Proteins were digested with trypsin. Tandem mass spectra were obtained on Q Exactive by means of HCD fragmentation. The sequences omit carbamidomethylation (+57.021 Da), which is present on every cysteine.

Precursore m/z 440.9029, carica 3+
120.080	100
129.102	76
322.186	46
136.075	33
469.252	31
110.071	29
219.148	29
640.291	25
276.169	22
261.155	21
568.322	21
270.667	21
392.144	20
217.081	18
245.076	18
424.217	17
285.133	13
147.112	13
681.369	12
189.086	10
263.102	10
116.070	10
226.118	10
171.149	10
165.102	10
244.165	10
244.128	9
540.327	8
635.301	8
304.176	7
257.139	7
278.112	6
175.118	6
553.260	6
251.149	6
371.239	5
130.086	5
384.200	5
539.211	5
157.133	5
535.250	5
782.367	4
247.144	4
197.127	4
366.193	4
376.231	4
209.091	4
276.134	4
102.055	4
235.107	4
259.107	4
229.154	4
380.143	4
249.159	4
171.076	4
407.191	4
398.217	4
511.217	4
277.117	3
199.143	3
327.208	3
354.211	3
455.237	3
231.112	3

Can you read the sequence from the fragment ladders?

Precursor m/z 440.9029 at 3+ works out to 1319.687 Da neutral mass.

y-ion ladder, read starting at the C-terminus, from H2O plus a proton (19.018):
y1 147.112: +128.094 = K
y2 261.155: +114.043 = N
y3 424.217: +163.062 = Y
y4 553.260: +129.043 = E
y5 640.291: +87.031 = S
What is left from the last y ion to MH+: 680.40 = residues not identified by this step

b series, read from the N-terminus, starting from a proton (1.007):
b ion 322.186: +321.179 = residues not identified by this step
b ion 469.252: +147.066 = F
b ion 568.322: +99.070 = V

Joining the ladders at b 568.322 and y 640.291: 113.09 = L/I

Together the steps give (321.179 Da)FVLSEYNK, with each open stretch written as its mass. Mass does not tell L from I, so L stands for either.

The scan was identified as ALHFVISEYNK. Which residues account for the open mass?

ALH accounts for the 321.179 gap (calc. 321.180).
Whole peptide: calculated 1319.687 Da, measured 1319.687.

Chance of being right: 99%
Fragment ions: 102.055 [imm E] | 110.071 [imm H] | 120.080 [imm F] | 129.102 [y1-H2O] | 130.086 [y1-NH3] | 136.075 [imm Y] | 147.112 [y1] | 157.133 [a2] | 189.086 [SE-CO internal] | 217.081 [SE internal] | 219.148 [FV-CO internal] | 244.128 [y2-NH3] | 247.144 [FV internal] | 251.149 [LH internal] | 257.139 [HF-CO internal] | 261.155 [y2] | 278.112 [YN internal] | 285.133 [HF internal] | 304.176 [b3-H2O] | 322.186 [b3] | 380.143 [SEY internal] | 384.200 [HFV internal] | 398.217 [LHF internal] | 407.191 [y3-NH3] | 424.217 [y3] | 469.252 [b4] | 535.250 [y4-H2O] | 540.327 [a5] | 553.260 [y4] | 568.322 [b5] | 640.291 [y5]